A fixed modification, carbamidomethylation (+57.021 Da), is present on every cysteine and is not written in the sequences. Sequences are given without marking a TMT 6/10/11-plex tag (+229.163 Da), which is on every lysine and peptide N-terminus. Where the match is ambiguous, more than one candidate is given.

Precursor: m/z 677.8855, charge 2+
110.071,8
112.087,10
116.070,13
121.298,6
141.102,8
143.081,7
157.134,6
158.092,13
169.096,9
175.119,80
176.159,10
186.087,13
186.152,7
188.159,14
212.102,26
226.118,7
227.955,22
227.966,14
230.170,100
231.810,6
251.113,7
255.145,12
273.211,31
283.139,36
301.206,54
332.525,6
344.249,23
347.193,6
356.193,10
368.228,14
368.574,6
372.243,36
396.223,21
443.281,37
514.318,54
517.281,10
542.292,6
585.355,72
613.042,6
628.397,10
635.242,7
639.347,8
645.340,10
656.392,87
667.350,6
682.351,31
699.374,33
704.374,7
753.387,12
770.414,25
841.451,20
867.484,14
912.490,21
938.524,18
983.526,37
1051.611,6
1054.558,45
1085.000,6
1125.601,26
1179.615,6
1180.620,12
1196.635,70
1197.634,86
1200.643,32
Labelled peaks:
175.119 → y1 +R
699.374 → y7
770.414 → y8 +A
841.451 → y9 +A
912.490 → y10 +A
983.526 → y11 +A
1054.558 → y12 +A
301.206 → b1 +A
372.243 → b2 +A
443.281 → b3 +A
514.318 → b4 +A
585.355 → b5 +A
656.392 → b6 +A
867.484 → b9 +PGG
938.524 → b10 +A
1051.611 → b11 +I
158.092 → y1-NH3
682.351 → y7-NH3
753.387 → y8-NH3
273.211 → a1
344.249 → a2
628.397 → a6
141.102 → AP-CO internal
143.081 → AA internal
169.096 → AP internal
186.087 → GGA internal
212.102 → PGG internal
226.118 → APG internal
283.139 → APGG internal
396.223 → PGGAI internal
112.087 → imm. R-NH3
230.170 → tag ion
Putative IDs:
  AAAAAAPGGAIER (prob. 0.99)
Mods: only the fixed ones; Chemical formula: C55[13C]4H100N17[15N]O18; Calculated monoisotopic mass: 1353.7568 Da; Error: -0.2 ppm; Explained intensity: 68%; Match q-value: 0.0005; Protein: ATP synthase subunit b, mitochondrial (ATPsynB, Q94516); Residues: 22-34; Organism: Drosophila melanogaster; Measured neutral mass: 1353.756 Da; Cleavage: one end was not made by the enzyme; Order not fixed by the main ion series: P7-G9

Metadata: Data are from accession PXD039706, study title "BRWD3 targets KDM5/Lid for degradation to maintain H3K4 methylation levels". Material from Drosophila melanogaster was analysed. Conditions of this sample: material: embryos; time: 18-24 h after egg laying; extract: anti-HA immunoprecipitation; mixed conditions: BRWD3-HA IP and Oregon-R control IP, 3 replicates each. Enzyme: trypsin. Note that the data were acquired on Orbitrap Fusion with HCD fragmentation.